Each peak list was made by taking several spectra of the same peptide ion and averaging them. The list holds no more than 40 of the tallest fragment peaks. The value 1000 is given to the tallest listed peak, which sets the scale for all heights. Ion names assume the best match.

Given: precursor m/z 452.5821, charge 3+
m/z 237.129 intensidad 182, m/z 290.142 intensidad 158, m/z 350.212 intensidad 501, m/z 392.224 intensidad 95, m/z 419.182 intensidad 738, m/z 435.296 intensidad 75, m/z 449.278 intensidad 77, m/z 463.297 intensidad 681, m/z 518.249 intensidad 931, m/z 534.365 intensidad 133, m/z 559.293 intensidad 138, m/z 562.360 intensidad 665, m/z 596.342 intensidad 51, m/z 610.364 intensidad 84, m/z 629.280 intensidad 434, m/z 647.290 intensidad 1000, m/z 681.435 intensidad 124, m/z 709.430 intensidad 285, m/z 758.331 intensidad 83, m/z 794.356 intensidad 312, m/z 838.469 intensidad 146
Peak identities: 290.14 -> y2 +DR, 419.18 -> y3 +E, 518.25 -> y4 +V, 647.29 -> y5 +E, 794.36 -> y6 +F, 237.13 -> b2 +VH, 350.21 -> b3 +I, 463.30 -> b4 +L, 562.36 -> b5 +V, 709.43 -> b6 +F, 838.47 -> b7 +E, 629.28 -> y5-H2O, 435.30 -> a4, 534.37 -> a5, 681.44 -> a6
Plausible peptides:
1. VHILVFEVEDR (confidence 0.99)
Intensity explained: 92%

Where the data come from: Organism of origin: Zea mays. Fragmentation = CID.